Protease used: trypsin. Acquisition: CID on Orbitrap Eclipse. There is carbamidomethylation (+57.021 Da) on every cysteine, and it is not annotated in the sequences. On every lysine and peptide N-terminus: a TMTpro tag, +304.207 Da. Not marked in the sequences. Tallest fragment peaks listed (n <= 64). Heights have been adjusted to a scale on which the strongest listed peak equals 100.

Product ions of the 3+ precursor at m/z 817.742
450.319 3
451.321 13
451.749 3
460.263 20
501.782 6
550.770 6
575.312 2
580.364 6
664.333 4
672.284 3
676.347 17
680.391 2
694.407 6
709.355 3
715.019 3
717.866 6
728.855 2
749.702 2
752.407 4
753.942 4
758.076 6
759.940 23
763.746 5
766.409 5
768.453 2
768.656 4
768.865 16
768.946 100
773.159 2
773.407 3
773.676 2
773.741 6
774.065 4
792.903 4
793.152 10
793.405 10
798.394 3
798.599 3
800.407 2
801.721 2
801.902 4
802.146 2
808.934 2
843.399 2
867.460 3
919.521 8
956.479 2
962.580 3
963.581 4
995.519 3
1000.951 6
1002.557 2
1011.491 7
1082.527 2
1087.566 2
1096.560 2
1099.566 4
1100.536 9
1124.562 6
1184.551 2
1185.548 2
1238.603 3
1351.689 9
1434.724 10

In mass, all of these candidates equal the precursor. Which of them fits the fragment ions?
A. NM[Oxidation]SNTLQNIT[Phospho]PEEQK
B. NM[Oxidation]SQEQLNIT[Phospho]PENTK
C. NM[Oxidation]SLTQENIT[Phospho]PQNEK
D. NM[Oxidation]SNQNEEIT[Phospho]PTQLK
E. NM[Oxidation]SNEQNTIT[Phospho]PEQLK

NM[Oxidation]SLTQENIT[Phospho]PQNEK, listed as C.

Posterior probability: 0.99
What each peak is:
451.321,y1
451.749,y5-NH3++
460.263,y5++
501.782,y6-H3PO4++
550.770,y6++
580.364,y2
664.333,y8++
694.407,y3
728.855,y9++
766.409,b4
867.460,b5
919.521,y5
995.519,b6
1002.557,y6-H3PO4
1082.527,y6-H2O
1096.560,a7
1100.536,y6
1124.562,b7
1238.603,b8
1351.689,b9
1434.724,b10-H3PO4